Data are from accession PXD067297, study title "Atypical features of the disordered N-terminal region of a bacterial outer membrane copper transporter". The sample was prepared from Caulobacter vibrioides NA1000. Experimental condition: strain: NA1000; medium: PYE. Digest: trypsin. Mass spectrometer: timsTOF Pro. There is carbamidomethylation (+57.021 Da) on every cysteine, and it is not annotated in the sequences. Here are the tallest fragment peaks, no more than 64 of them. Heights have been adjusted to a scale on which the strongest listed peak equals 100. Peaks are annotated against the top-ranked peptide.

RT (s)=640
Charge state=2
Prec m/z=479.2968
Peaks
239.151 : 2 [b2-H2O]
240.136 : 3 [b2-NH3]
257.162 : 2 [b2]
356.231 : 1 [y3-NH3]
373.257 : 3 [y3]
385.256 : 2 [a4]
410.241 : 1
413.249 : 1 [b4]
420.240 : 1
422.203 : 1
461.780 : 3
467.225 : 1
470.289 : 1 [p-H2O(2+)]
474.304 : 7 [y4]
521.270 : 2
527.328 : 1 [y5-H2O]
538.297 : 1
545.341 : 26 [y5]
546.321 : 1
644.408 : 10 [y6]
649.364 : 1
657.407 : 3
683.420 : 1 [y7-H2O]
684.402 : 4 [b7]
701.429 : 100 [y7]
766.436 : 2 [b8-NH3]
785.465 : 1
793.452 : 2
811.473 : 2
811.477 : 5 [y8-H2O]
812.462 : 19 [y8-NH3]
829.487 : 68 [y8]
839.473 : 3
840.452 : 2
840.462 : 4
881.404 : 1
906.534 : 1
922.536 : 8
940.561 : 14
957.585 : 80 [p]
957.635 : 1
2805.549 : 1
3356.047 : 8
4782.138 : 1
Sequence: KQGVATVVR (confidence 99%)
Precursor mass error: +2.4 ppm
Matched intensity: 84%
Neutral mass: 956.579 Da
Order taken from the database: V8-R9